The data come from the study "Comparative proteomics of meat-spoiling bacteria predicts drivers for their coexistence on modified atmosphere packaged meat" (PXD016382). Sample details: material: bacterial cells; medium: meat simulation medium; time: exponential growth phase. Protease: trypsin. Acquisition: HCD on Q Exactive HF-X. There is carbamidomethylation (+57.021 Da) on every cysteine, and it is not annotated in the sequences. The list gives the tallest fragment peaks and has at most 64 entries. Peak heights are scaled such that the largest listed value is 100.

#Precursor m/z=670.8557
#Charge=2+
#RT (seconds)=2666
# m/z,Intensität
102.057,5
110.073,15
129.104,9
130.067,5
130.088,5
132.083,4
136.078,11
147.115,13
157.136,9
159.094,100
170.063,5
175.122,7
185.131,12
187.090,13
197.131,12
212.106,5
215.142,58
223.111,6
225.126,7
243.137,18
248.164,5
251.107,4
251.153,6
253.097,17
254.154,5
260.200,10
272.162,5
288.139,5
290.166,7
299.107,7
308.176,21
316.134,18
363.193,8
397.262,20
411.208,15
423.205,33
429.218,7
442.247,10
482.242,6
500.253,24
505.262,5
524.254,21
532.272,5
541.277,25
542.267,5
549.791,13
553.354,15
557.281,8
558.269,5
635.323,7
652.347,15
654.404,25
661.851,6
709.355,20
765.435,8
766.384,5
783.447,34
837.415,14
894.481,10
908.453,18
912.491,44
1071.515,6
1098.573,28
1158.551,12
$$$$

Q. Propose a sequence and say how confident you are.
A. ELWEETGVHLK [almost certain]

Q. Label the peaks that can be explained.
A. {"a1": 102.057, "immonium H": 110.073, "y1-H2O": 129.104, "y1-NH3": 130.088, "y1": 147.115, "immonium W": 159.094, "a2": 215.142, "b2-H2O": 225.126, "b2": 243.137, "int HL": 251.153, "y2": 260.200, "int WE-CO": 288.139, "int WE": 316.134, "y3": 397.262, "b3-H2O": 411.208, "b3": 429.218, "y9-NH3^2": 541.277, "y9^2": 549.791, "y5": 553.354, "b4": 558.269, "y6": 654.404, "p-H2O^2": 661.851, "y7-H2O": 765.435, "y7": 783.447, "y8-H2O": 894.481, "y8": 912.491, "y9": 1098.573}
Likely co-fragmented peptide: IASYAQGFAQMR, 2+, precursor 671.84. Ions: y1 175.122, b2 185.131, y4 505.262, y6 709.355, y7 837.415, y8 908.453, y9 1071.515, y10 1158.551